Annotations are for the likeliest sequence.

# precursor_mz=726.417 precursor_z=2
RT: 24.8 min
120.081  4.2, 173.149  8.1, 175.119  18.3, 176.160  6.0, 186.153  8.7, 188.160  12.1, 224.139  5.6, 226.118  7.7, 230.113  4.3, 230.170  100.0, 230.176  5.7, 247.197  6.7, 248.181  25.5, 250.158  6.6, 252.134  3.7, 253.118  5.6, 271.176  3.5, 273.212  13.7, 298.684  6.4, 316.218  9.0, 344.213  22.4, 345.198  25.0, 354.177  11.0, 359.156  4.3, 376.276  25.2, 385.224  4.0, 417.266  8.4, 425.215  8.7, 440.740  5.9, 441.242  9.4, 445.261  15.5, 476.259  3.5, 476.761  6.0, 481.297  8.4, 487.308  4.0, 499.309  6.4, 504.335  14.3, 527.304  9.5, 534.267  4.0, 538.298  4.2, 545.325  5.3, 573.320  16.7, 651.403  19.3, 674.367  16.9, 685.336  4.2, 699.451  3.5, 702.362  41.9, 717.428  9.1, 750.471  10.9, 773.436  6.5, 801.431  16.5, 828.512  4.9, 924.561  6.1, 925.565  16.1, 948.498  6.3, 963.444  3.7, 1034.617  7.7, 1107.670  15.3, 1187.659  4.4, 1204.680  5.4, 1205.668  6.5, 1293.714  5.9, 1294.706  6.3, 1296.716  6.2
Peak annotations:
  376.276 y1+ +K[+229.1629]
  504.335 y2+ +Q
  651.403 y3+ +F
  750.471 y4+ +V
  344.213 b1+ +[+229.1629]-N
  445.261 b2+ +T
  573.320 b3+ +Q
  702.362 b4+ +E
  801.431 b5+ +V
  948.498 b6+ +F
  487.308 y2-NH3+
  685.336 b4-NH3+
  316.218 a1+
  417.266 a2+
  545.325 a3+
  674.367 a4+
  773.436 a5+
  359.156 internal TQE
  120.081 imm. F
  230.170 cleaved tag
Possible identities:
1. [+229.1629]-NTQEVFQK[+229.1629] (prob. 0.99)
Calculated mass: 1450.8186 Da
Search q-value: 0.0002
From protein: Lactosylceramide alpha-2,3-sialyltransferase (St3gal5, Q68G12)
Stretches of unproven order: none

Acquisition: The material is from Rattus norvegicus. Experimental condition: material: whole brain. The digesting enzyme was trypsin. The fragmentation method was HCD, and the measurements were made on Orbitrap Fusion.